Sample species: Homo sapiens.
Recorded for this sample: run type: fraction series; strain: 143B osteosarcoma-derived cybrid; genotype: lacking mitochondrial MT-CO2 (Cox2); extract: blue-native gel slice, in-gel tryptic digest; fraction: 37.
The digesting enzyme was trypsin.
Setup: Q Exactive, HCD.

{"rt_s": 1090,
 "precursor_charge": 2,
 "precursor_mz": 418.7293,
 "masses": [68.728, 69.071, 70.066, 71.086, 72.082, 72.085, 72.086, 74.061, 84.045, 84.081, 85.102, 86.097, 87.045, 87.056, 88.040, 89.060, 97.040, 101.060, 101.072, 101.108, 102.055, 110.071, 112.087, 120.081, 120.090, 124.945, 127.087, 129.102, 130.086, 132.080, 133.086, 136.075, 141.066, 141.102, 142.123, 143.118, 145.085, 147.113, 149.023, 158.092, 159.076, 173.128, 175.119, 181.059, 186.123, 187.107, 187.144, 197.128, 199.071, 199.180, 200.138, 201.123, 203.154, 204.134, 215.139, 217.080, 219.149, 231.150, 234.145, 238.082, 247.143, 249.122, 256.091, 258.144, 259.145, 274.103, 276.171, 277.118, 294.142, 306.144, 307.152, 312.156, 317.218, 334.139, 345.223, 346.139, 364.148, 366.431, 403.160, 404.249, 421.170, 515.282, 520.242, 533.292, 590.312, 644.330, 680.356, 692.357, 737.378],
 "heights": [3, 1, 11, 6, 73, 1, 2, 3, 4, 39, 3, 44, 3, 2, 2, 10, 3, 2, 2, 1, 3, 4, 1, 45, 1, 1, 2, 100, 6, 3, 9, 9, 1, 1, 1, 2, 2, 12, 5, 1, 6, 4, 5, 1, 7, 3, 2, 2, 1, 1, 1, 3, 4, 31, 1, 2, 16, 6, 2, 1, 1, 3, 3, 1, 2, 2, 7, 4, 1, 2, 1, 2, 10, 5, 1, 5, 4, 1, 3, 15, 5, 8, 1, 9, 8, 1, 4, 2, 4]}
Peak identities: 72.082 (imm(V)); 84.045 (imm(E-H2O)); 84.081 (imm(K-NH3)); 86.097 (imm(L/I)); 101.108 (imm(K)); 102.055 (imm(E)); 120.081 (imm(F)); 129.102 (a1); 130.086 (y1-NH3); 147.113 (y1); 173.128 (internal SI-CO); 186.123 (y2-H2O); 187.107 (y2-NH3); 199.071 (internal ES-H2O); 201.123 (internal SI); 204.134 (y2); 217.080 (internal ES); 249.122 (internal FE-CO); 258.144 (y5-H2O++); 276.171 (a2); 277.118 (internal FE); 317.218 (y3); 346.139 (internal FES-H2O); 364.148 (internal FES); 404.249 (y4); 515.282 (y5-H2O); 520.242 (b4); 533.292 (y5); 680.356 (y6)
Likeliest peptide: [+57.0215]-VFESIGK (very likely, 90%)
Modifications: carbamidomethylation on the N-terminus | Molecular formula: C38H61N9O12 | Intensity explained: 70% | Bonds covered: 6 of 6 | Measured neutral mass: 835.444 Da